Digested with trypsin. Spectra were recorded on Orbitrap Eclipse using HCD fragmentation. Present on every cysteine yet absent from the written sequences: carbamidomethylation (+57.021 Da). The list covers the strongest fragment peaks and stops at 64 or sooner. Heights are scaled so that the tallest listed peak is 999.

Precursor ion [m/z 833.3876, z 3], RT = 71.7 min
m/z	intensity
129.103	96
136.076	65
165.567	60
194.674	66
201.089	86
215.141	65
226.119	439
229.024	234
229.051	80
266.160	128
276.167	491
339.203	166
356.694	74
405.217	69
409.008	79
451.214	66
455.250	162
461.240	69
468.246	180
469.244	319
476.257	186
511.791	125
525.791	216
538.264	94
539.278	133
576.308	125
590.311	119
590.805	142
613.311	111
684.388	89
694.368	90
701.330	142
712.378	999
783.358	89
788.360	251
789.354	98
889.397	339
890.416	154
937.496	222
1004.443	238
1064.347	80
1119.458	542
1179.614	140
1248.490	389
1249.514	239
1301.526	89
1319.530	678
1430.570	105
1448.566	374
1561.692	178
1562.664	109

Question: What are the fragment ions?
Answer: 276.167 (y2 +TR), 538.264 (y4 +FD), 701.330 (y5 +Y), 788.360 (y6 +S), 889.397 (y7 +T), 1004.443 (y8 +D), 1119.458 (y9 +D), 1248.490 (y10 +E), 1319.530 (y11 +A), 1448.566 (y12 +E), 1561.692 (y13 +L), 266.160 (b2 +HK), 613.311 (b5 +AEF), 712.378 (b6 +V), 356.694 (b6++), 405.217 (b7++ +P), 937.496 (b8 +Q), 469.244 (b8++), 525.791 (b9++ +L), 1179.614 (b10 +E), 590.311 (b10++), 1301.526 (y11-H2O), 1430.570 (y12-H2O), 694.368 (b6-H2O), 890.416 (b16-H2O++), 684.388 (a6), 201.089 (int AE), 226.119 (int PQ), 339.203 (int PQL), 468.246 (int PQLE), 136.076 (immonium Y)

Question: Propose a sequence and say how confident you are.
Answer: HKAEFVPQLEAEDDTSYFDTR
Match confidence: 99%
Alternative assignments: none in contention

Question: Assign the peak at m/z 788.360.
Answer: For m/z 788.360, the assignment is y6: the last 6 residues (SYFDTR), charge 1+.